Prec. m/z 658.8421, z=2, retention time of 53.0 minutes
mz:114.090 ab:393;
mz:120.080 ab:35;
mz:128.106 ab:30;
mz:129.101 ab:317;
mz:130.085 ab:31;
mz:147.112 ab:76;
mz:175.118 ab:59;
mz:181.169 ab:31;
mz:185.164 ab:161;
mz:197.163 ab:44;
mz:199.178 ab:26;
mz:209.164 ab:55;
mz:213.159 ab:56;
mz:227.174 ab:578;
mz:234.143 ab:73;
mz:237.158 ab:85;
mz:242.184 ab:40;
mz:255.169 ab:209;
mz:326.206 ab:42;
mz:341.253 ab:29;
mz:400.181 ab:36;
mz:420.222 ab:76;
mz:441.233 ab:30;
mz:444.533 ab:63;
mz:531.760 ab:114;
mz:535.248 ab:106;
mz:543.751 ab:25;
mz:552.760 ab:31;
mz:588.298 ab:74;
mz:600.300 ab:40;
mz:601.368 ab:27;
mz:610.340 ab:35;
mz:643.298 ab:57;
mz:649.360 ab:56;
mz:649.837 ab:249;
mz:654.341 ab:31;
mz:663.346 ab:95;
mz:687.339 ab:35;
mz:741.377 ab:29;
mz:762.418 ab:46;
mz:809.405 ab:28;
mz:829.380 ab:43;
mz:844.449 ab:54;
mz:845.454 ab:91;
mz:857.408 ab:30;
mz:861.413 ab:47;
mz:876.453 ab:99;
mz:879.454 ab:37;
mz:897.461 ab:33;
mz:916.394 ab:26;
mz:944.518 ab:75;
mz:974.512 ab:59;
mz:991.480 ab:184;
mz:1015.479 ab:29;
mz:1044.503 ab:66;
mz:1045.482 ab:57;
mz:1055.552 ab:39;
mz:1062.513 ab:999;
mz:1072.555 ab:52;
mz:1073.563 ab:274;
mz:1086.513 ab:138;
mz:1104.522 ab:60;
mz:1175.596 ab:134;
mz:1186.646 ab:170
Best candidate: [Acetyl]-VIADNVKDWSK
Probability: 99%
Precursor error: -5.7 ppm
Share of listed intensity explained: 66%
Source protein: Triosephosphate isomerase (TPI1, P60174)
Residues: 150-160
Organism: Homo sapiens
Precursor neutral mass: 1315.670 Da
Residues whose order the peaks leave open: none
Fragment assignments:
mz:114.090 ab:393 a1;
mz:120.080 ab:35 none;
mz:128.106 ab:30 none;
mz:129.101 ab:317 y1-H2O;
mz:130.085 ab:31 y1-NH3;
mz:147.112 ab:76 y1;
mz:175.118 ab:59 none;
mz:181.169 ab:31 none;
mz:185.164 ab:161 none;
mz:197.163 ab:44 none;
mz:199.178 ab:26 none;
mz:209.164 ab:55 none;
mz:213.159 ab:56 none;
mz:227.174 ab:578 a2;
mz:234.143 ab:73 y2;
mz:237.158 ab:85 b2-H2O;
mz:242.184 ab:40 none;
mz:255.169 ab:209 b2;
mz:326.206 ab:42 b3;
mz:341.253 ab:29 none;
mz:400.181 ab:36 ADNV internal;
mz:420.222 ab:76 y3;
mz:441.233 ab:30 b4;
mz:444.533 ab:63 none;
mz:531.760 ab:114 y9(2+);
mz:535.248 ab:106 y4;
mz:543.751 ab:25 none;
mz:552.760 ab:31 none;
mz:588.298 ab:74 y10(2+);
mz:600.300 ab:40 none;
mz:601.368 ab:27 none;
mz:610.340 ab:35 none;
mz:643.298 ab:57 none;
mz:649.360 ab:56 none;
mz:649.837 ab:249 prec-H2O(2+);
mz:654.341 ab:31 b6;
mz:663.346 ab:95 y5;
mz:687.339 ab:35 none;
mz:741.377 ab:29 none;
mz:762.418 ab:46 y6;
mz:809.405 ab:28 none;
mz:829.380 ab:43 none;
mz:844.449 ab:54 none;
mz:845.454 ab:91 none;
mz:857.408 ab:30 none;
mz:861.413 ab:47 none;
mz:876.453 ab:99 y7;
mz:879.454 ab:37 b8-H2O;
mz:897.461 ab:33 b8;
mz:916.394 ab:26 none;
mz:944.518 ab:75 none;
mz:974.512 ab:59 none;
mz:991.480 ab:184 y8;
mz:1015.479 ab:29 none;
mz:1044.503 ab:66 y9-H2O;
mz:1045.482 ab:57 y9-NH3;
mz:1055.552 ab:39 none;
mz:1062.513 ab:999 y9;
mz:1072.555 ab:52 none;
mz:1073.563 ab:274 none;
mz:1086.513 ab:138 none;
mz:1104.522 ab:60 none;
mz:1175.596 ab:134 y10;
mz:1186.646 ab:170 none

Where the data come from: This one is from Homo sapiens. Protease for the digest: trypsin. MS/MS fragmentation: HCD.